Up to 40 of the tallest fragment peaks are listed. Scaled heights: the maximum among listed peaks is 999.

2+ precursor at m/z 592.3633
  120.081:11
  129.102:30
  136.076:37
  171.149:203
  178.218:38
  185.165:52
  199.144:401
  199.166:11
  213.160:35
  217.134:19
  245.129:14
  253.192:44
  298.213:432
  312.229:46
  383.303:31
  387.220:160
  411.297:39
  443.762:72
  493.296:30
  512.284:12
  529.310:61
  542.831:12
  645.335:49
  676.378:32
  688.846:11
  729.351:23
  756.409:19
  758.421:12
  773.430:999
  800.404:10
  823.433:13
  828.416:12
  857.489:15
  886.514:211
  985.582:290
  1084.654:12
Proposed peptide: VVVLPFPREK 99%
Chemical formula: C57H94N14O13
Theoretical neutral mass: 1182.7125 Da
Precursor mass error: -0.4 ppm
Intensity explained: 92%
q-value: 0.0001
Protein's organism: Macaca mulatta
Neutral mass: 1182.712 Da
Peak identities:
  120.081:11 (F immonium)
  129.102:30 (y1-18)
  136.076:37 (n/a)
  171.149:203 (a2)
  178.218:38 (n/a)
  185.165:52 (VL-28 internal)
  199.144:401 (b2)
  199.166:11 (n/a)
  213.160:35 (VL internal)
  217.134:19 (PF-28 internal)
  245.129:14 (PF internal)
  253.192:44 (n/a)
  298.213:432 (b3)
  312.229:46 (VVL internal)
  383.303:31 (a4)
  387.220:160 (y6(2+))
  411.297:39 (b4)
  443.762:72 (y7(2+))
  493.296:30 (y8(2+))
  512.284:12 (y4-17)
  529.310:61 (y4)
  542.831:12 (y9(2+))
  645.335:49 (n/a)
  676.378:32 (y5)
  688.846:11 (n/a)
  729.351:23 (n/a)
  756.409:19 (y6-17)
  758.421:12 (n/a)
  773.430:999 (y6)
  800.404:10 (n/a)
  823.433:13 (n/a)
  828.416:12 (n/a)
  857.489:15 (n/a)
  886.514:211 (y7)
  985.582:290 (y8)
  1084.654:12 (y9)

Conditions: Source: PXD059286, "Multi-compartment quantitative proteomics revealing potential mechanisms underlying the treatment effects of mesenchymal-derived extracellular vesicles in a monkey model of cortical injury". This one is from Macaca mulatta. Enzyme: trypsin. Tandem mass spectra were obtained on Orbitrap Fusion Lumos by means of HCD fragmentation.